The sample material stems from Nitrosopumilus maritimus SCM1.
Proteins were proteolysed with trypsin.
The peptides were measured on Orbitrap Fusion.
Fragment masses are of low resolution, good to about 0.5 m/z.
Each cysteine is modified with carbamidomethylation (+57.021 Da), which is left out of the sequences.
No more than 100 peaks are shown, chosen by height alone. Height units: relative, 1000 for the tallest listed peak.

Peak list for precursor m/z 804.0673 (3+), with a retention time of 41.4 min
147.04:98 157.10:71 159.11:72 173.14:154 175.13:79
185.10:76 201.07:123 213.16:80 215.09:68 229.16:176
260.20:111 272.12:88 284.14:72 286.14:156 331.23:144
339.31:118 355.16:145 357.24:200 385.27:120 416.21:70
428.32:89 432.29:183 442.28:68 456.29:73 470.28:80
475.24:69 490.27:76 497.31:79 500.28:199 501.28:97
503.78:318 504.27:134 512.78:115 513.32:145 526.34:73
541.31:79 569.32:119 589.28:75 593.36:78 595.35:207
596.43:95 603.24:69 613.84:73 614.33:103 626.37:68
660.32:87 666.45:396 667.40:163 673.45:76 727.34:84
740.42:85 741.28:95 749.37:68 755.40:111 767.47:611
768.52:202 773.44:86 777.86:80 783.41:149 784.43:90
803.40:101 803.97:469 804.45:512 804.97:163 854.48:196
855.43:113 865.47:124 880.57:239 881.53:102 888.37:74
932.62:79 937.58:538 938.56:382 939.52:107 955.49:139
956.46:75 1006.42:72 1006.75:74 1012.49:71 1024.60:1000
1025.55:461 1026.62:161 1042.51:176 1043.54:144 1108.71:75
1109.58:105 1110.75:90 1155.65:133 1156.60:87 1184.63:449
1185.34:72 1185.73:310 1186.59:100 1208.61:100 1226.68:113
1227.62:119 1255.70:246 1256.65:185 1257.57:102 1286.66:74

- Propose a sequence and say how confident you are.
  LDGVDPDAATSLACSGLTAYTAIK (99%)

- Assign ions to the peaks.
  y10 = 1024.60 | y7 = 767.47 | y9 = 937.58 | y10+i = 1025.55 | y11 = 1184.63 | y6 = 666.45 | y9+i = 938.56 | y12 = 1255.70 | y8 = 880.57 | y5 = 595.35 | y7+i = 768.52 | b5 = 500.28 | b9 = 854.48 | y12+i = 1256.65 | y4 = 432.29 | b11 = 1042.51 | b2 = 229.16 | y6+i = 667.40 | b3 = 286.14 | b8 = 783.41 | y3 = 331.23 | b11+i = 1043.54 | b10 = 955.49 | b12 = 1155.65 | a2 = 201.07 | b4 = 385.27 | a6 or b12-18^2 = 569.32 | b13 = 1226.68 | b9+i = 855.43 | y2 = 260.20 | a8 = 755.40 | y8+i = 881.53 | b13-18 = 1208.61 | y1 = 147.04 | y5+i = 596.43 | b8+i = 784.43 | b12+i = 1156.60 | b10+i = 956.46 | b13^2 = 613.84 | y7-18 = 749.37

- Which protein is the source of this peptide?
  Alcohol dehydrogenase GroES domain protein (Nmar_0523, A9A206), residues 145 to 168.

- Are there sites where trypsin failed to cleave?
  No missed sites.

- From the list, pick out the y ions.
  y1, y2, y3, y4, y5, y6, y7, y8, y9, y10, y11 and y12.